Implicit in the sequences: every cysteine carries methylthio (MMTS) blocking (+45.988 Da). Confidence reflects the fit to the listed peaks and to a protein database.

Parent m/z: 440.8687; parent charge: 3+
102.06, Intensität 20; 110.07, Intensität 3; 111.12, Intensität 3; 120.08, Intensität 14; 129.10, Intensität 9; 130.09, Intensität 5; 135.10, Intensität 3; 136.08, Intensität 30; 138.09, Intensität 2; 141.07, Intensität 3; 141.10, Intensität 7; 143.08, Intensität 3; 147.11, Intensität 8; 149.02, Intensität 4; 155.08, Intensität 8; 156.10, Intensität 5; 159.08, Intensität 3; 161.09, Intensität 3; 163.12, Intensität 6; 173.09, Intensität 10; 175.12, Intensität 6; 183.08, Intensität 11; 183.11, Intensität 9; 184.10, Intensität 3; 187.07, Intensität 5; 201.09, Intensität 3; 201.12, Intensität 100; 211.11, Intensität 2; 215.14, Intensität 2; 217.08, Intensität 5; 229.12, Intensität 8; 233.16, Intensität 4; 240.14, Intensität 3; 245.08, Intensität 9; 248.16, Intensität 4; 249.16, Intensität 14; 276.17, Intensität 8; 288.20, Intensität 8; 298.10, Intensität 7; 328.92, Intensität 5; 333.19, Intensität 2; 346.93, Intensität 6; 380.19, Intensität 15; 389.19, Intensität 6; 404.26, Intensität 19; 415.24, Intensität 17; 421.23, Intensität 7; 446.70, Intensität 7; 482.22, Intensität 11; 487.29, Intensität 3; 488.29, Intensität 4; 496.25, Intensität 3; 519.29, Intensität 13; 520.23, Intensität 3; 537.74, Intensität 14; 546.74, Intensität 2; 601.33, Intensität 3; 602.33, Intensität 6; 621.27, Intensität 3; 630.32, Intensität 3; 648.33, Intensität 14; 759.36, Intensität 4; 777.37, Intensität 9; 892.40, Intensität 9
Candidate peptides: {"DLEADEEDTRK": "99%"}
Chemical formula: C52H85N15O25 | Monoisotopic mass: 1319.5841 Da | Error: +0.1 ppm | Share of listed intensity explained: 59% | Bonds covered: 8 of 10 | Source protein: Eukaryotic translation initiation factor 2 subunit 2 (EIF2S2, P20042) | Taxon: Homo sapiens
Assigned peaks: 102.06 is immonium E, 129.10 is y1-H2O, 130.09 is y1-NH3, 147.11 is y1, 159.08 is int. AD-CO, 173.09 is int. EA-CO, 183.08 is int. EA-H2O, 187.07 is int. AD, 201.09 is int. EA, 201.12 is a2, 211.11 is b2-H2O, 217.08 is int. DT, 229.12 is b2, 245.08 is int. DE, 380.19 is y6-H2O(2+), 389.19 is y6(2+), 404.26 is y3, 446.70 is y7(2+), 482.22 is y8(2+), 519.29 is y4, 537.74 is y9-H2O(2+), 546.74 is y9(2+), 630.32 is y5-H2O, 648.33 is y5, 759.36 is y6-H2O, 777.37 is y6, 892.40 is y7

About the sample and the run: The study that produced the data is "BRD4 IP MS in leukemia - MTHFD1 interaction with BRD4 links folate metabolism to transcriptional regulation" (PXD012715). The sample was prepared from Homo sapiens. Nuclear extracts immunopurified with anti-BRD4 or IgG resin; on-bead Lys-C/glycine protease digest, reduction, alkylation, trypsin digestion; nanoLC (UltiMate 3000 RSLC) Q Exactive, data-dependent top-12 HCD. Sample details: material: nuclear extract of leukemia cells; extract: BRD4 immunopurification, on-bead digest. Protease used: trypsin. The instrument was Q Exactive, and the fragmentation method was HCD.